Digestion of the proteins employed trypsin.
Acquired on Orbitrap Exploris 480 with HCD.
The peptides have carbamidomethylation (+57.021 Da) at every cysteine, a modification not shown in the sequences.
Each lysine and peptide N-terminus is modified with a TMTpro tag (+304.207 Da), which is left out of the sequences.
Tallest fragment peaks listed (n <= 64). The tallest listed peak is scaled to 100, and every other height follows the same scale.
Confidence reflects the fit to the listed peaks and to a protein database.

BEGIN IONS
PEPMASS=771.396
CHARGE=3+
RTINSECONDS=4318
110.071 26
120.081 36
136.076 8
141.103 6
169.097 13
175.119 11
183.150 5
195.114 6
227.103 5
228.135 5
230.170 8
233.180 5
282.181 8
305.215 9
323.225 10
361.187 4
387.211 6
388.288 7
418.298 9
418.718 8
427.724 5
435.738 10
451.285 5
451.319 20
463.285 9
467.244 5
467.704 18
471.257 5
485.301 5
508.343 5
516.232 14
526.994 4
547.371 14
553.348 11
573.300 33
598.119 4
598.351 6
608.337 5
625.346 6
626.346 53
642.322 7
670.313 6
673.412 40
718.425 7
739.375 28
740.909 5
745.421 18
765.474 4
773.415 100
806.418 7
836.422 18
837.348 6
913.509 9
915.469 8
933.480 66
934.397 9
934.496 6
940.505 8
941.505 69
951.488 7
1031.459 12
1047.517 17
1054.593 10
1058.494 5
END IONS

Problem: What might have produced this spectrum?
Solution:
1) GTYFPAILNPPPS(ph)PATER 98%

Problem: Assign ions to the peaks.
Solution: 773.415 -> b4, 941.505 -> b6, 933.480 -> y9-H3PO4, 626.346 -> b3, 120.081 -> immonium F, 573.300 -> y5, 739.375 -> y7-H3PO4, 836.422 -> y8-H3PO4, 467.704 -> y8²⁺, 745.421 -> a4, 1047.517 -> y10-H3PO4, 516.232 -> y9²⁺, 169.097 -> internal PA, 1031.459 -> y9, 175.119 -> y1, 1054.593 -> b7, 463.285 -> b2, 305.215 -> intact tag, 913.509 -> a6, 934.397 -> y8, 136.076 -> immonium Y, 418.718 -> y8-H3PO4²⁺, 282.181 -> internal PAI, 642.322 -> y6-H3PO4, 195.114 -> internal PP, 141.103 -> internal PA-CO, 837.348 -> y7, 598.351 -> a3, 608.337 -> b3-H2O, 467.244 -> y9-H3PO4²⁺, 228.135 -> internal LN